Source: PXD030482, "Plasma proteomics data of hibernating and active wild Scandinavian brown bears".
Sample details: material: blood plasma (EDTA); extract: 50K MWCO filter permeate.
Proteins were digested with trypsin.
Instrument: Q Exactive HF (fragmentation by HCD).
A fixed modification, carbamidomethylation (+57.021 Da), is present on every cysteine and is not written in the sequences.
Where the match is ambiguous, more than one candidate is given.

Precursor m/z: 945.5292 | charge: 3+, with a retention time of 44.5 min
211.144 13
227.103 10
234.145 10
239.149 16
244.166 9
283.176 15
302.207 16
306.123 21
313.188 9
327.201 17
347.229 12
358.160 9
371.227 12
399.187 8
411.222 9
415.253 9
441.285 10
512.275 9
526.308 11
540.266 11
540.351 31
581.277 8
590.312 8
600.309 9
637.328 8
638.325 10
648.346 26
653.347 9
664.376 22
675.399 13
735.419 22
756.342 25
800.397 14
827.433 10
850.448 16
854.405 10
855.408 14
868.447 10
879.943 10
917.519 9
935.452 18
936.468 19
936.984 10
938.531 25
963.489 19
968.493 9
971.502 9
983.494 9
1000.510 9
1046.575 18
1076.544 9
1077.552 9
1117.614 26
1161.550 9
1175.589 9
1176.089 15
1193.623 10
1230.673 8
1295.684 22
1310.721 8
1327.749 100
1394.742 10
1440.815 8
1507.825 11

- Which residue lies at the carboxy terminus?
  It is lysine (K).

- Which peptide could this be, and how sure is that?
  - LAQKVPTAELEDVLPLAEEINTILSK - high

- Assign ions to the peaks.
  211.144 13 internal-LP
227.103 10 ?
234.145 10 y2
239.149 16 ?
244.166 9 ?
283.176 15 ?
302.207 16 ?
306.123 21 ?
313.188 9 b3
327.201 17 ?
347.229 12 y3
358.160 9 internal-LED
371.227 12 ?
399.187 8 internal-PTAE
411.222 9 internal-PLAE
415.253 9 internal-TILS
441.285 10 b4
512.275 9 internal-PTAEL
526.308 11 b10^2
540.266 11 internal-PLAEE
540.351 31 b5
581.277 8 ?
590.312 8 ?
600.309 9 ?
637.328 8 ?
638.325 10 ?
648.346 26 b12^2
653.347 9 internal-PLAEEI
664.376 22 y12^2
675.399 13 y6
735.419 22 ?
756.342 25 ?
800.397 14 ?
827.433 10 ?
850.448 16 ?
854.405 10 ?
855.408 14 ?
868.447 10 ?
879.943 10 ?
917.519 9 y8
935.452 18 ?
936.468 19 ?
936.984 10 ?
938.531 25 b9
963.489 19 ?
968.493 9 ?
971.502 9 ?
983.494 9 ?
1000.510 9 ?
1046.575 18 y9
1076.544 9 ?
1077.552 9 ?
1117.614 26 y10
1161.550 9 ?
1175.589 9 ?
1176.089 15 ?
1193.623 10 ?
1230.673 8 y11
1295.684 22 b12
1310.721 8 y12-NH3
1327.749 100 y12
1394.742 10 b13
1440.815 8 y13
1507.825 11 b14

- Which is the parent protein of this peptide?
  Vitamin D-binding protein (GC, A0A452S728, Ursus americanus), residues 195 to 220; number of other genes with the same peptide: 1.

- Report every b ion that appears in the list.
  b3, b4, b5, b9, b10, b12, b13 and b14.

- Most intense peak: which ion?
  The ion at m/z 1327.749 is y12, corresponding to the last 12 residues (PLAEEINTILSK), charge 1+.

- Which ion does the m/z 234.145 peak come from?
  m/z 234.145, ion y2, the last 2 residues (SK), charge 1+.